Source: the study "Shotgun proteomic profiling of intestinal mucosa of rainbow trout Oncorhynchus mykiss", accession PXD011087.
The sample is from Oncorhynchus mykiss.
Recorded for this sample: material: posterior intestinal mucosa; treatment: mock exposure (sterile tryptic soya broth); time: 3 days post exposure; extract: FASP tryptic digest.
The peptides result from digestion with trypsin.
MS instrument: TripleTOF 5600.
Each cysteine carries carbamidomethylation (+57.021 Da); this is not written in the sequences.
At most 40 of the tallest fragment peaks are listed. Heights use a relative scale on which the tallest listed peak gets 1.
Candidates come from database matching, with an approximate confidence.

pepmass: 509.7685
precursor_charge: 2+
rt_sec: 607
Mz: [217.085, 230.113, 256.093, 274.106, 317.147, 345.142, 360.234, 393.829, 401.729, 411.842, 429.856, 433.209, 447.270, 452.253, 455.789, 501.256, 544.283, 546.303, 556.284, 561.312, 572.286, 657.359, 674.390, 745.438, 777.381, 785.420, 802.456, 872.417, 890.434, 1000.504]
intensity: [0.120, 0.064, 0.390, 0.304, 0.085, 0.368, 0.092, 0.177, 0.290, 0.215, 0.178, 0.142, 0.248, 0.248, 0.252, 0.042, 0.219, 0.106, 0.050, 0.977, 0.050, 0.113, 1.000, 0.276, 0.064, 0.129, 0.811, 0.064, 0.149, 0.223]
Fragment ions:
y3 +GRK 360.234
y4 +S 447.270
y5 +N 561.312
y6 +L 674.390
y7 +A 745.438
y8 +G 802.456
y8^2 401.729
y9^2 +T 452.253
b2 +DT 217.085
b3 +G 274.106
b4 +A 345.142
b9 872.417
y5-17 544.283
y6-17 657.359
y8-17 785.420
b3-18 256.093
a4 317.147
prec-17^2 501.256
internal TGA 230.113
Best hit: DTGALNSGRK
Confidence: very strong
Modifications: none | Matched intensity: 78% | Bond coverage: 8 of 9 | Order not shown by the fragments: G8-R9